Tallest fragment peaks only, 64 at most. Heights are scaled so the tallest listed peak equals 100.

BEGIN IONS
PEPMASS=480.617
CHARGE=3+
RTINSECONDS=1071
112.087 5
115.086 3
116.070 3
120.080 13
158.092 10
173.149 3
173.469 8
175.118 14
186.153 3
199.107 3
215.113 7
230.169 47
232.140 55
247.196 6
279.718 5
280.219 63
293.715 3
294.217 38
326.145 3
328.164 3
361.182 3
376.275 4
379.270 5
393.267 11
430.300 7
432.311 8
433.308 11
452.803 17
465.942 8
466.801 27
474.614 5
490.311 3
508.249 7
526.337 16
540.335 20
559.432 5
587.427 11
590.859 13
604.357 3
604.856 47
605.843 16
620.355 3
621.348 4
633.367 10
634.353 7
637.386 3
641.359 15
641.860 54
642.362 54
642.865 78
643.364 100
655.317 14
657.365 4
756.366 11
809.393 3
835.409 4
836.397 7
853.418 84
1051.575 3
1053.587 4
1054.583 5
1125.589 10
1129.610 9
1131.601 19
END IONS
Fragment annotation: [(175.118, "y1"), (232.140, "y2"), (361.182, "y3"), (508.249, "y4"), (655.317, "y5"), (328.164, "y5^2"), (756.366, "y6"), (853.418, "y7"), (587.427, "b1"), (294.217, "b1^2"), (393.267, "b3^2"), (466.801, "b4^2"), (540.335, "b5^2"), (604.856, "b6^2"), (633.367, "b7^2"), (158.092, "y1-NH3"), (215.113, "y2-NH3"), (835.409, "y7-H2O"), (836.397, "y7-NH3"), (559.432, "a1"), (474.614, "parent-H2O^3"), (112.087, "imm R-NH3"), (120.080, "imm F"), (230.169, "tag ion")]
Candidates: {"[TMT6plex]-K[TMT6plex]PTFFEGR": 0.99}
Modifications: a TMT 6/10/11-plex tag on the N-terminus and a TMT 6/10/11-plex tag on K1
Theoretical neutral mass: 1438.8338 Da
Explained intensity: 44%
Bond coverage: 7 of 7
Stretches of unproven order: none

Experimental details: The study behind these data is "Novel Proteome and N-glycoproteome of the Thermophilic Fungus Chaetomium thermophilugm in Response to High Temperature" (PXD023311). The sample derives from Thermochaetoides thermophila. Recorded for this sample: strain: CGMCC 3.17990; material: mycelium; medium: CCM medium; time: 3 days growth; temperature: 30, 50 and 55 °C mixed in one TMT set; fraction: 7. The proteins had been digested by trypsin. Fragmentation by HCD; spectra measured on Q Exactive Plus.